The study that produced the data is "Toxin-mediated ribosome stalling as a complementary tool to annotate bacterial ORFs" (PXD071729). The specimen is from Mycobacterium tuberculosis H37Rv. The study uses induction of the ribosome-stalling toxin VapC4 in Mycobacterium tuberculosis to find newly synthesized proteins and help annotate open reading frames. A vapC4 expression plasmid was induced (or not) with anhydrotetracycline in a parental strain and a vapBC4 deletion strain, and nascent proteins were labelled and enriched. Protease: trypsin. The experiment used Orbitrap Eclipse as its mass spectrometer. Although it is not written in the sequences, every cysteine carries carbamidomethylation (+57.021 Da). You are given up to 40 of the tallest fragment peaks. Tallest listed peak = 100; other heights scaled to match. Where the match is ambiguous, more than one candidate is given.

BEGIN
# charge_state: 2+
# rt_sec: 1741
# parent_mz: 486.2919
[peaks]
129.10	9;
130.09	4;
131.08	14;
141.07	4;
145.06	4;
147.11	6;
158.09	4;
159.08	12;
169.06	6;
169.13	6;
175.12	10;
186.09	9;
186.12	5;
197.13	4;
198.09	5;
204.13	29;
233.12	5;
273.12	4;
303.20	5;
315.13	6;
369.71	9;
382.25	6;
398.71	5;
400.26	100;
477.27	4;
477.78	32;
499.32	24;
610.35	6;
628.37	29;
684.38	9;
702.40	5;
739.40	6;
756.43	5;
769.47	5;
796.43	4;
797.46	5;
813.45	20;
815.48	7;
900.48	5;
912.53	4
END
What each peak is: y1 +R (175.12), y6 (702.40), y7 +L (815.48), b6 (684.38), b7 +L (797.46), y1-17 (158.09), a7 (769.47), p-17^2 (477.78)
Proposed sequence: RLQTGQLR (confidence 99%)
PTMs: none; Elemental formula: C40H74N16O12; Bonds covered: 4 of 7; Source protein: 2-oxoadipate dioxygenase/decarboxylase (Rv3292, P9WL01); Neutral mass: 970.569 Da
Likely also present: ASGQEVPVGK [z=2] - y1 (147.11), b2 (159.08), y2 (204.13), y3 (303.20), y4 (400.26), y5 (499.32), y6 (628.37), y7 (756.43), y8 (813.45), y9 (900.48)